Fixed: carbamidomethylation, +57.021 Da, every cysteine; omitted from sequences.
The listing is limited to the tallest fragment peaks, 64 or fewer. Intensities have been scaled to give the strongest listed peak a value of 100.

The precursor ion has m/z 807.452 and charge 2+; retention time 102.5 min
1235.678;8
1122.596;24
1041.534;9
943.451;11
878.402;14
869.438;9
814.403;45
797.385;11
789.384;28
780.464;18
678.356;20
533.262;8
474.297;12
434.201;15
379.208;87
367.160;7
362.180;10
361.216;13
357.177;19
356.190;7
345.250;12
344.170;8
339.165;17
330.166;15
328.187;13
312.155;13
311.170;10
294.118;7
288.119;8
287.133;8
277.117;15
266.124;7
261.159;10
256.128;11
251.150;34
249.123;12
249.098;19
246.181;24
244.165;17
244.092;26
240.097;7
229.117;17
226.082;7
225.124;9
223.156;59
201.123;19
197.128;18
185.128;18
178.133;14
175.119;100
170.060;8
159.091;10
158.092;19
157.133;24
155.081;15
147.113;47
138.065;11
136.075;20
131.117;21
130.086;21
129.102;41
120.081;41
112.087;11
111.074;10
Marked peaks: 147.113 y1 +K; 246.181 y2 +V; 345.250 y3 +V; 474.297 y4 +E; 1122.596 y10; 1235.678 y11 +I; 379.208 b3 +LQH; 869.438 b7; 1041.534 b9 +AT; 129.102 y1-H2O; 130.086 y1-NH3; 678.356 y12-NH3^2; 225.124 b2-NH3; 362.180 b3-NH3; 312.155 int(TVE-H2O); 328.187 int(VEV); 330.166 int(TVE); 120.081 imm(F)
Call: LQHIFETATVEVVK [firm, 99%]
Modified residues: none; Theoretical neutral mass: 1612.8825 Da; Backbone bonds with an ion: 8 of 13; Precursor neutral mass: 1612.889 Da; Order not shown by the fragments: L1-H3, F5-T7, A8-T9

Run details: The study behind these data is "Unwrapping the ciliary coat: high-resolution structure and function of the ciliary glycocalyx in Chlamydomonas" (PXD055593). This sample is of Chlamydomonas reinhardtii origin. Protease used: trypsin. Which instrument and fragmentation? Q Exactive HF and HCD.